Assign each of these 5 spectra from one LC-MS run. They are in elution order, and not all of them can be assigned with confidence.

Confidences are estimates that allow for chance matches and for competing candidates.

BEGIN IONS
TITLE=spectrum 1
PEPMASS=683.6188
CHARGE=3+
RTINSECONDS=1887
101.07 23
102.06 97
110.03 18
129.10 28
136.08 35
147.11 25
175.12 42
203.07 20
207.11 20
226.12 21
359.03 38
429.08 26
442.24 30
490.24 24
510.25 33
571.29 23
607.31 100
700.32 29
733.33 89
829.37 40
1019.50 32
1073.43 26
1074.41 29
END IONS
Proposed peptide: [+57.0215]-RLDEEEEDNEGGEWER
Posterior probability: 0.70
Other possibilities: none
What each peak is:
mz,ion
102.06,immonium E
175.12,y1
442.24,b3
490.24,y3
571.29,b4
700.32,b5
733.33,y6
829.37,b6
1073.43,b8
1074.41,y9-17

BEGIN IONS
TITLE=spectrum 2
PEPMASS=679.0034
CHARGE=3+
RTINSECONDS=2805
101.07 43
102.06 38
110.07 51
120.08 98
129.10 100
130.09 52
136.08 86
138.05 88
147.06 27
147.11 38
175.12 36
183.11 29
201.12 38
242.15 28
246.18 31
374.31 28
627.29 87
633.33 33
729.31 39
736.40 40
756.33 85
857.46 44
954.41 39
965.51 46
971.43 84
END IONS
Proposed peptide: [+57.0215]-GHVFEESQVAGTPM[+15.9949]FVVK
Posterior probability: 0.35
Other possibilities: none
What each peak is:
mz,ion
101.07,immonium Q
102.06,immonium E
110.07,immonium H
120.08,immonium F
129.10,y1-18
130.09,y1-17
147.11,y1
246.18,y2
627.29,b5
736.40,y6
756.33,b6
965.51,y9
971.43,b8

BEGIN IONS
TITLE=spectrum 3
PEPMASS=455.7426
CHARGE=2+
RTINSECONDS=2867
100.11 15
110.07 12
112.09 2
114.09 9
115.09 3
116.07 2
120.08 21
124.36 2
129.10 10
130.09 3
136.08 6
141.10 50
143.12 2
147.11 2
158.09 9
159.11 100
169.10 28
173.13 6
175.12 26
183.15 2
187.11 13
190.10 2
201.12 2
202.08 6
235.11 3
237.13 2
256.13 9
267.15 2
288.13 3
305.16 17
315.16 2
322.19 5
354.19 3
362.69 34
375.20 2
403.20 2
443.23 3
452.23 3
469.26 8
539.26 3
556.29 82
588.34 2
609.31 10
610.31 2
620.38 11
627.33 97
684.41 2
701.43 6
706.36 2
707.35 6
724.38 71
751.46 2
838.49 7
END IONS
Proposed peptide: SVPASFFR
Posterior probability: 0.99
Other possibilities: none
Mods: none | Mass error: -0.2 ppm | Intensity explained: 75%
What each peak is:
mz,ion
112.09,immonium R-17
120.08,immonium F
158.09,y1-17
159.11,a2
169.10,b2-18
175.12,y1
187.11,b2
235.11,int(SF)
256.13,int(PAS)
305.16,y2-17
322.19,y2
362.69,y6^2
403.20,int(PASF)
452.23,y3-17
469.26,y3
539.26,y4-17
556.29,y4
609.31,y5-18
627.33,y5
706.36,y6-18
707.35,y6-17
724.38,y6

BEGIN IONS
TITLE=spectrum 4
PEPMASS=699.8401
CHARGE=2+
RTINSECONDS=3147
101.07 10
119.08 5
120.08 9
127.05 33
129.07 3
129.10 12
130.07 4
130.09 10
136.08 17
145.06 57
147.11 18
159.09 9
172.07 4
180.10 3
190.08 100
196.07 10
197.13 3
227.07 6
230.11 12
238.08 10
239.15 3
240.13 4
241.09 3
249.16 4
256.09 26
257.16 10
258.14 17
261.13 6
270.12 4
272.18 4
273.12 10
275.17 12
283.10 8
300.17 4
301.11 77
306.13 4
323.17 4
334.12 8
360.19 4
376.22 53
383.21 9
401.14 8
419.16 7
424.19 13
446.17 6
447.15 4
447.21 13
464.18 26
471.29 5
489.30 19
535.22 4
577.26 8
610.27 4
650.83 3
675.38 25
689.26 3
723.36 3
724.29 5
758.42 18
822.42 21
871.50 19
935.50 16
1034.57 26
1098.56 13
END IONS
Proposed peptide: [+57.0215]-DQYLM[+15.9949]WLTQK
Posterior probability: 0.65
Other possibilities: none
What each peak is:
mz,ion
101.07,immonium Q
129.10,y1-18
130.09,y1-17
136.08,immonium Y
145.06,a1
147.11,y1
159.09,immonium W
230.11,int(TQ)
257.16,y2-18
258.14,y2-17
261.13,int(LM[+15.9949])
272.18,int(WL-28)
273.12,a2
275.17,y2
283.10,b2-18
300.17,int(WL)
301.11,b2
306.13,int(M[+15.9949]W-28)
334.12,int(M[+15.9949]W)
376.22,y3
424.19,int(YLM[+15.9949])
446.17,b3-18
447.15,b3-17
447.21,int(LM[+15.9949]W)
464.18,b3
471.29,y4-18
489.30,y4
577.26,b4
610.27,int(YLM[+15.9949]W)
675.38,y5
724.29,b5
758.42,y6-64
822.42,y6
871.50,y7-64
935.50,y7
1034.57,y8-64
1098.56,y8

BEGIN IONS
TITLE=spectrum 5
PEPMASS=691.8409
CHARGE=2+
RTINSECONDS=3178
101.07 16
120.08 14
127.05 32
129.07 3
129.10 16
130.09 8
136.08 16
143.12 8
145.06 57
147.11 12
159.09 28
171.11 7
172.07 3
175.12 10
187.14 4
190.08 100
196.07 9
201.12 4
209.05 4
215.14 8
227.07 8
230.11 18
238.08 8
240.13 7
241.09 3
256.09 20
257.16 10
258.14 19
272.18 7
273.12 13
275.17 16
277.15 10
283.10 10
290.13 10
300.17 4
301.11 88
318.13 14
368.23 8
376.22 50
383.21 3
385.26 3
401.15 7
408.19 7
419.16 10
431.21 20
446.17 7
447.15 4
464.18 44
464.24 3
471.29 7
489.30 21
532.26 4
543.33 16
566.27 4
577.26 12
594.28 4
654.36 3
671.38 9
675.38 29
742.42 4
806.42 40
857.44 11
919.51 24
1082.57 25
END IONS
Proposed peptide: [+57.0215]-DQYLMWLTQK
Posterior probability: 0.70
Other possibilities: none
What each peak is:
mz,ion
101.07,immonium Q
129.10,y1-18
130.09,y1-17
136.08,immonium Y
145.06,a1
147.11,y1
159.09,immonium W
187.14,int(LT-28)
215.14,int(LT)
230.11,int(TQ)
257.16,y2-18
258.14,y2-17
272.18,int(WL-28)
273.12,a2
275.17,y2
277.15,int(YL)
283.10,b2-18
290.13,int(MW-28)
300.17,int(WL)
301.11,b2
318.13,int(MW)
376.22,y3
408.19,int(YLM)
431.21,int(LMW)
446.17,b3-18
447.15,b3-17
464.18,b3
471.29,y4-18
489.30,y4
532.26,int(MWLT)
577.26,b4
594.28,int(YLMW)
675.38,y5
806.42,y6
919.51,y7
1082.57,y8

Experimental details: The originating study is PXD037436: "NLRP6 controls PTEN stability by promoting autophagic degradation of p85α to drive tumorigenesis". The sample was prepared from Homo sapiens. The study examines how NLRP6 regulates PTEN stability through autophagic degradation of p85α. NLRP6-neighbouring proteins were identified by APEX2 proximity labelling with streptavidin enrichment. Ubiquitination of p85α was detected by anti-Flag immunoprecipitation of Flag-tagged p85α followed by GeLC-MS/MS. The single run provided is the p85α ubiquitination analysis. Anti-Flag immunoprecipitation of Flag-p85α from transfected cell lysates; 6% SDS-PAGE, in-gel reduction, alkylation and trypsin digestion; nanoLC (Ultimate 3000) Q Exactive, positive mode, DDA top20 HCD. Sample details: treatment: Flag-p85α plasmid transfection; extract: anti-Flag immunoprecipitation, SDS-PAGE in-gel digest. Proteolysis: trypsin. The fragmentation method was HCD, and the measurements were made on Q Exactive.